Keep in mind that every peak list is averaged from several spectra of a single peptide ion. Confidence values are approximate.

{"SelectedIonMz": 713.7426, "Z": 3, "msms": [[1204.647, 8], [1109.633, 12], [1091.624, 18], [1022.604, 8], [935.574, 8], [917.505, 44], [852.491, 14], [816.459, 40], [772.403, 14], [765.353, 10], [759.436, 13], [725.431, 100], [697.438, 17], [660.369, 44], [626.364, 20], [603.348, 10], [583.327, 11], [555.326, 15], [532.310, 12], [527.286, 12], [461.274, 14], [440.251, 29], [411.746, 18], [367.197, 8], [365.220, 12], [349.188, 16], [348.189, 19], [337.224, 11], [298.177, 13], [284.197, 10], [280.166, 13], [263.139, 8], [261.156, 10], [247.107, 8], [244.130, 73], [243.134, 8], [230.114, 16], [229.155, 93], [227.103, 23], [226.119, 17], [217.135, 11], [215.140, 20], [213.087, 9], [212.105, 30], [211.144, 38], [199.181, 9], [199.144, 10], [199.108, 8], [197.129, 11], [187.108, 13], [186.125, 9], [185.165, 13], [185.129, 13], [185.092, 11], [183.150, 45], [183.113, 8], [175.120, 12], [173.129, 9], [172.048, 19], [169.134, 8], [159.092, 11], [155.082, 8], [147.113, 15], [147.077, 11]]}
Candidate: GRLLDAVPLSSLTGVGAALSNK, very high
PTMs: none | Formula: C93H163N27O30 | Share of listed intensity explained: 57% | Cleavages seen: 17 of 21 | Taxon: Escherichia coli | Order not shown by the fragments: G1-D5
Fragment matches: y1 at 147.11, int VP-CO at 169.13, int PL-CO at 183.15, int AL at 185.13, int VP at 197.13, int PL at 211.14, int LT at 215.14, y2-NH3 at 244.13, y2 at 261.16, int PLS-H2O at 280.17, int PLS at 298.18, y3 at 348.19, b8(2+) at 411.75, y4 at 461.27, y5 at 532.31, b5 at 555.33, y6 at 603.35, b6 at 626.36, y7 at 660.37, a7 at 697.44, b7 at 725.43, y8 at 759.44, y9 at 816.46, y10 at 917.51, b9 at 935.57, b10 at 1022.60, b11-H2O at 1091.62, b11 at 1109.63, y13 at 1204.65

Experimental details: The specimen is from Escherichia coli. Fragmentation | HCD.